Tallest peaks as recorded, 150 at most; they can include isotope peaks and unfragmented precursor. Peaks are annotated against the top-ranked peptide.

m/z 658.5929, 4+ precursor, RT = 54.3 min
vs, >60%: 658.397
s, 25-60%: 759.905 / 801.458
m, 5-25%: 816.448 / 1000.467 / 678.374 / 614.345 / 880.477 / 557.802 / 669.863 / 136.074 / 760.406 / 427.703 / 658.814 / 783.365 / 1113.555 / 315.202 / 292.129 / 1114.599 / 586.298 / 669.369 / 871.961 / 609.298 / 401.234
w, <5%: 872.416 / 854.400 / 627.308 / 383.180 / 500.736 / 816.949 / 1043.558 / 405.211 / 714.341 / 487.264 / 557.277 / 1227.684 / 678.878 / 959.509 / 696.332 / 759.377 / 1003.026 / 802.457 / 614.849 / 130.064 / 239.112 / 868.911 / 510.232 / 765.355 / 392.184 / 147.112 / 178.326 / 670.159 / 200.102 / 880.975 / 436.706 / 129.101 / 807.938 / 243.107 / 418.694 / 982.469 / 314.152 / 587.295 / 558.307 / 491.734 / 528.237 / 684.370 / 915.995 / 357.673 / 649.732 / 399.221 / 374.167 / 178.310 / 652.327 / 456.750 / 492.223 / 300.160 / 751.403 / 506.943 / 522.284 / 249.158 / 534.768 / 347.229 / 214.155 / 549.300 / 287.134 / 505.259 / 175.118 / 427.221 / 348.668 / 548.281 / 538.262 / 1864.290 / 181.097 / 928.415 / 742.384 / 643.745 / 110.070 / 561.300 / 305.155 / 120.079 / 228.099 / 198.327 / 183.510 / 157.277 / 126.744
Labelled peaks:
y(1) +K	147.112
y(3) +PA	315.202
y(8)	801.458
y(8)++	401.234
y(10) +NQ	1043.558
y(10)++	522.284
y(11) +A	1114.599
y(11)++	557.802
y(12) +L	1227.684
y(12)++	614.345
y(13)++ +Q	678.374
y(14)++ +Y	759.905
y(14)+++	506.943
y(15)++ +L	816.448
y(16)++ +Q	880.477
y(17)++ +A	915.995
y(18)++ +S	959.509
y(19)++ +S	1003.026
b(2) +TH	239.112
b(5) +TTS	528.237
b(6) +V	627.308
b(7) +S	714.341
b(7)++	357.673
b(9) +SA	872.416
b(9)++	436.706
b(10) +Q	1000.467
b(10)++	500.736
b(11) +L	1113.555
b(11)++	557.277
b(14)++ +YQL	759.377
y(1)-H2O	129.101
y(9)-NH3++	456.750
y(13)-NH3++	669.863
y(15)-NH3++	807.938
y(16)-NH3++	871.961
b(5)-H2O	510.232
b(6)-H2O	609.298
b(6)-H2O++	305.155
b(7)-H2O	696.332
b(7)-H2O++	348.668
b(8)-H2O	783.365
b(8)-H2O++	392.184
b(9)-H2O	854.400
b(9)-H2O++	427.703
b(10)-H2O++	491.734
b(10)-NH3++	492.223
internal AQ	200.102
internal NQ	243.107
internal SAQ	287.134
internal YQ	292.129
internal SSAQ	374.167
internal QLY	405.211
internal PGGFK	487.264
H immonium	110.070
F immonium	120.079
Y immonium	136.074
y(11)++ isotope	558.307
y(12)++ isotope	614.849
y(13)++ isotope	678.878
y(14)++ isotope	760.406
y(8) isotope	802.457
y(15)++ isotope	816.949
y(16)++ isotope	880.975
Call: THTTSVSSAQLYQLANQPGGFKPAK
Certainty: 99%
Runners-up: none
Mods: none
Molecular formula: C116H183N33O37
Theoretical neutral mass: 2630.3453 Da
Precursor mass error: -1.1 ppm
Intensity explained: 65%
Cleavages seen: 15 of 24

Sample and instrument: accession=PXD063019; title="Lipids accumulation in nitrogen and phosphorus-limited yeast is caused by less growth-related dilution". Organisms in this study: Yarrowia lipolytica and Rhodotorula toruloides. Proteolysis: trypsin. How were the ions fragmented? By HCD.